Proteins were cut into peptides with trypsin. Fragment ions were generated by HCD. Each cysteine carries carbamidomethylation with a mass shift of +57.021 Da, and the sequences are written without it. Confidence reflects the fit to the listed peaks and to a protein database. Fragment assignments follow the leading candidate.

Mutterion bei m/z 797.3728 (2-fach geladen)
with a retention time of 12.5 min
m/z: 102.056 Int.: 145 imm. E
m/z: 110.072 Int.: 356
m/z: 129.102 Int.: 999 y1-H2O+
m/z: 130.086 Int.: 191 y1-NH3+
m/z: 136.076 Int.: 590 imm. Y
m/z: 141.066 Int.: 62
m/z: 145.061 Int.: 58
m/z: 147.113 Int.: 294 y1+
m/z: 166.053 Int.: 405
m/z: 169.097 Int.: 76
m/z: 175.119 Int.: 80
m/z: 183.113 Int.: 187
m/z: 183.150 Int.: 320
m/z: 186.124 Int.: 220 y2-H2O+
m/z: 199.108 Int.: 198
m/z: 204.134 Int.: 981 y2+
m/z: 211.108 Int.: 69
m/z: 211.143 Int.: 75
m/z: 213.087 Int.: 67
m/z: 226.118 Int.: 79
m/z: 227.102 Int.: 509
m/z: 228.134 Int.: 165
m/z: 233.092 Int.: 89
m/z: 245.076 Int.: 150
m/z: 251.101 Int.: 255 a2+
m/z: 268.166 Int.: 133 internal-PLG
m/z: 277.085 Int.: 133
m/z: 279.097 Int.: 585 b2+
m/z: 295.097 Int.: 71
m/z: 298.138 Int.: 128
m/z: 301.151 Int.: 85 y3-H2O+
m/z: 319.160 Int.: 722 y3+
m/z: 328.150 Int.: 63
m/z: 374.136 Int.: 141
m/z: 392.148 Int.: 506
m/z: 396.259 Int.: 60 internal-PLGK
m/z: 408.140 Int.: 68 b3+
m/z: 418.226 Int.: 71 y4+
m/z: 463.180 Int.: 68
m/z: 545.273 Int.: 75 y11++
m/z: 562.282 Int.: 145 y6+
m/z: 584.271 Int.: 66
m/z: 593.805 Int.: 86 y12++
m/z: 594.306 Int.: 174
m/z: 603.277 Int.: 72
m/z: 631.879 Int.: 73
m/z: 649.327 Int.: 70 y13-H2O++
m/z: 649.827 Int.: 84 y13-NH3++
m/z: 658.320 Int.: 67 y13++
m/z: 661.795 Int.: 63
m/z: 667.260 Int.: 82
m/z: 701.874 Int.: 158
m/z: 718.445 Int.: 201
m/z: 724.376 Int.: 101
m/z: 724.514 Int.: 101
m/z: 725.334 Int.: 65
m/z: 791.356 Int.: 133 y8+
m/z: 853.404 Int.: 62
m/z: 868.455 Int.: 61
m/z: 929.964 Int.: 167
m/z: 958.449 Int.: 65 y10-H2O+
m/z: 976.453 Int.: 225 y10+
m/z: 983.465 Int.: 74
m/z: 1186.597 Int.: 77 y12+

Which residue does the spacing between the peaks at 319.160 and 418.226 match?
Observed 99.066, residue mass 99.068, matched to valine (V).

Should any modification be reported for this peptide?
Yes, namely deamidation on N13.

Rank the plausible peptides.
YDEPLGKNDGSVN[Deamidated]GK, firm, 99%

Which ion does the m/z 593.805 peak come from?
Assignment for m/z 593.805: y12++, i.e. the last 12 residues (PLGKNDGSVNGK), charge 2+.

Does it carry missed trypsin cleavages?
1 altogether: after K7.

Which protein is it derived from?
Tubulin-folding cofactor B (TBCB, Q99426), residues 197 to 211.

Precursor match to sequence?
Error -0.5 ppm vs. calculated m/z 797.3732.